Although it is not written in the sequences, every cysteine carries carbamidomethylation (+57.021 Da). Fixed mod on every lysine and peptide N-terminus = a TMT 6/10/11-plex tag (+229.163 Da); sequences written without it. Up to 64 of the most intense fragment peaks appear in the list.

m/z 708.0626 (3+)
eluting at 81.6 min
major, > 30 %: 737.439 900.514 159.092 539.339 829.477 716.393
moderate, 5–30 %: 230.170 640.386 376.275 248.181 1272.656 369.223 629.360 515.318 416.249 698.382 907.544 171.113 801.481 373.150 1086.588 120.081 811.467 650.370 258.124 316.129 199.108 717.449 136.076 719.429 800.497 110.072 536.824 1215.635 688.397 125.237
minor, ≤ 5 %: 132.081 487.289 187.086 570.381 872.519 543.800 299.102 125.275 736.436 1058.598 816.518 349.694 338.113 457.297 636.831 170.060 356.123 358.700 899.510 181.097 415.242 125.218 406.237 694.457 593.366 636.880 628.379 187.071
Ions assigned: 376.275 -> y1, 539.339 -> y2, 640.386 -> y3, 737.439 -> y4, 369.223 -> y4(2+), 907.544 -> y6, 416.249 -> b1, 515.318 -> b2, 629.360 -> b3, 716.393 -> b4, 829.477 -> b5, 900.514 -> b6, 1086.588 -> b7, 1215.635 -> b8, 1272.656 -> b9, 719.429 -> y4-H2O, 698.382 -> b4-H2O, 811.467 -> b5-H2O, 688.397 -> a4, 801.481 -> a5, 872.519 -> a6, 1058.598 -> a7, 171.113 -> internal GL, 181.097 -> internal PT-H2O, 187.071 -> internal EG, 199.108 -> internal PT, 258.124 -> internal AW, 316.129 -> internal WE, 373.150 -> internal WEG, 136.076 -> immonium Y, 159.092 -> immonium W, 230.170 -> cleaved tag
Peptide call: WVNSLAWEGLPTYK (99%)
Mods: only the fixed ones | Elemental formula: C96[13C]8H154N20[15N]2O25 | Taxon: Gadus morhua | Measured neutral mass: 2121.166 Da | Residues whose order the peaks leave open: none

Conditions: Taxon: Gadus morhua. Conditions of this sample: material: liver. Peptides were generated by digestion with trypsin. Spectra from Q Exactive, fragmentation method HCD.